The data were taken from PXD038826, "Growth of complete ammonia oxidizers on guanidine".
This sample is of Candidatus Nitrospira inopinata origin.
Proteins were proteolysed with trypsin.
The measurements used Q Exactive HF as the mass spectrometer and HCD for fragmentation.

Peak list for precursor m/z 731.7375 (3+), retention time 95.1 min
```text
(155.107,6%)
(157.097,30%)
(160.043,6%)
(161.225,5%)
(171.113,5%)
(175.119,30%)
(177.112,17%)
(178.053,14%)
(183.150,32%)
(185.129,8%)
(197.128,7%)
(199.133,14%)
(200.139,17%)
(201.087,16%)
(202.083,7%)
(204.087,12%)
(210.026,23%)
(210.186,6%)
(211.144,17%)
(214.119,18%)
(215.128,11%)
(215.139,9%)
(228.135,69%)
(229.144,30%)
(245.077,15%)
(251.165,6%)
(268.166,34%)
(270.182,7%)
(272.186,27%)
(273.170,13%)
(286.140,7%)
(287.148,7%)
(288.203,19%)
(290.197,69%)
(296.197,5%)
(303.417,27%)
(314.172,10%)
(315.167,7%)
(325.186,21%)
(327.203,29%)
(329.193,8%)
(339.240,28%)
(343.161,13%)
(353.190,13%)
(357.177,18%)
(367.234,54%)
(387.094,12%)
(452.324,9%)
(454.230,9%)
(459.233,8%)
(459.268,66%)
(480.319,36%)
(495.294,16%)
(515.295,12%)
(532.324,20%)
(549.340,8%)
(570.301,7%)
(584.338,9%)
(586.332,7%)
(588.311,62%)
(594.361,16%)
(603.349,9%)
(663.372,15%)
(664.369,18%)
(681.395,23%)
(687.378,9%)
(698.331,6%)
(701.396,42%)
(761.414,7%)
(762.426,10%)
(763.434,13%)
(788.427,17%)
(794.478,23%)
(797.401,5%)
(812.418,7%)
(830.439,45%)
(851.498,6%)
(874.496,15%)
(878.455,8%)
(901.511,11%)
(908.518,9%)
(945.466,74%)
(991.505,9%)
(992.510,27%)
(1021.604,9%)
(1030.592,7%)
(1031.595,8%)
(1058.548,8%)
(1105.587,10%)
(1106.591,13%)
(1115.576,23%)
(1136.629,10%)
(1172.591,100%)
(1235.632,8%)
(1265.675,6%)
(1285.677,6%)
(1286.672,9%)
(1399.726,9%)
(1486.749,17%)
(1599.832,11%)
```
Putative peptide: (carb)-ALPIGVISNIGGLDELEGNLR
ID confidence: 80%
Alternatives: another sequence or form (confidence 20%)
Identified fragments:
175.119: y1
200.139: a2
228.135: b2
268.166: int PIG
270.182: int IGV
286.140: int GLD
288.203: y2
315.167: int ISN
325.186: b3
343.161: int GGLD
367.234: int PIGV
459.268: y4
480.319: int PIGVI
495.294: b5
570.301: y5-18
588.311: y5
594.361: b6
701.396: y6
794.478: b8
830.439: y7
908.518: b9
945.466: y8
1021.604: b10
1058.548: y9
1115.576: y10
1172.591: y11
1285.677: y12
1286.672: y12 iso1
1399.726: y13
1486.749: y14
1599.832: y15